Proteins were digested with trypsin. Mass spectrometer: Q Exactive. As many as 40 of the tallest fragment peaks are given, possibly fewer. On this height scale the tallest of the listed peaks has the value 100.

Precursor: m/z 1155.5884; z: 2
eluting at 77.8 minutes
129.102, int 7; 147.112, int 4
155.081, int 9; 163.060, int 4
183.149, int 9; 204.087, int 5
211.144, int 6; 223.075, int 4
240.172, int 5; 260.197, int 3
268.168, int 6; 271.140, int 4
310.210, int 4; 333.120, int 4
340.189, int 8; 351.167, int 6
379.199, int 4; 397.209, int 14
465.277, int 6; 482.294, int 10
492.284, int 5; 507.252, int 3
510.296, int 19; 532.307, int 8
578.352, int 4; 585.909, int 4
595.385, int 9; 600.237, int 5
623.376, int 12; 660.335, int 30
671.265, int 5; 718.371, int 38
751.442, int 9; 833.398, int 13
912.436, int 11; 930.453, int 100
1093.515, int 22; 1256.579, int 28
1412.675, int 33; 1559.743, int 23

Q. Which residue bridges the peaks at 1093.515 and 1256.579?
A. Gap 163.064: tyrosine (Y), residue mass 163.063.

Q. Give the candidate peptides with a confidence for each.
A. GPIELLQFGVYYPN(+0.98)GESNALK
Probability correct: 0.99

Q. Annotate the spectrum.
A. y1 = 147.112, y2 = 260.197, y5 = 532.307, y7 = 718.371, y8 = 833.398, y9 = 930.453, y10 = 1093.515, y11 = 1256.579, y13 = 1412.675, y14 = 1559.743, b2 = 155.081, b3 = 268.168, b4 = 397.209, b5 = 510.296, b6 = 623.376, b7 = 751.442, y1-H2O = 129.102, y9-H2O = 912.436, b4-H2O = 379.199, b5-H2O = 492.284, a3 = 240.172, a5 = 482.294, a6 = 595.385, internal PI-CO = 183.149, internal PI = 211.144, internal PIE = 340.189

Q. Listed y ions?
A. y1, y2, y5, y7, y8, y9, y10, y11, y13 and y14.